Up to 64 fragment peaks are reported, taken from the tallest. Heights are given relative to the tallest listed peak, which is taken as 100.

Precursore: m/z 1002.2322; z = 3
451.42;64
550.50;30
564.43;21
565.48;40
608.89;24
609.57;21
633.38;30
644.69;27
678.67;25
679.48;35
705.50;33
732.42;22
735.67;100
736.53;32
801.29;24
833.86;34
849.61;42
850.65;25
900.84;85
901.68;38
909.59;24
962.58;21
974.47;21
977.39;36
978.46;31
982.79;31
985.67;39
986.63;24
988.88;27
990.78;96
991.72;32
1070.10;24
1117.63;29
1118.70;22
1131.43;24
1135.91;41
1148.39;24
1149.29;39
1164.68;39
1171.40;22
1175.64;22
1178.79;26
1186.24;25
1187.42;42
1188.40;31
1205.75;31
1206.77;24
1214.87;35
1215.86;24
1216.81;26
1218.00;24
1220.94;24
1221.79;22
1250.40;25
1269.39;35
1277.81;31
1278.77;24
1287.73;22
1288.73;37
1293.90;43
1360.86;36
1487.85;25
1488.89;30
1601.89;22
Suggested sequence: (tmtpro)-ASELPVSEVASILQADLQNGLNK(tmtpro)
Estimated confidence: 0.99
Elemental formula: C119[13C]14H224N30[15N]4O43; Monoisotopic mass: 3003.6738 Da; Intensity explained: 39%; Bonds covered: 12 of 22; Precursor neutral mass: 3003.675 Da; Order taken from the database: A1-L4, P5-E8, S11-I12, Q14-A15, D16-Q18
Labelled peaks:
ion	m/z
y1	451.42
a3	564.43
y2	565.48
b9²⁺	608.89
b10²⁺	644.69
y3	678.67
b4	705.50
y4 or b12-H2O²⁺	735.67
b13²⁺	801.29
y5	849.61
y5 iso1	850.65
b15²⁺	900.84
b8	1117.63
b8 iso1	1118.70
b19²⁺	1135.91
y8	1205.75
y8 iso1	1206.77
b9	1216.81
b9 iso1	1218.00
b21²⁺	1220.94
b22²⁺	1277.81
b10	1287.73
b12	1487.85

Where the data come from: The analysed material came from Homo sapiens. Sample conditions: strain: HEK293T; material: cultured cells; extract: AHA-labelled newly synthesized proteins, streptavidin enrichment. Proteolytic enzyme: trypsin. The mass spectrometer used was Orbitrap Fusion Lumos, with CID as the fragmentation method. Expect fragment mass errors of up to 0.5 m/z.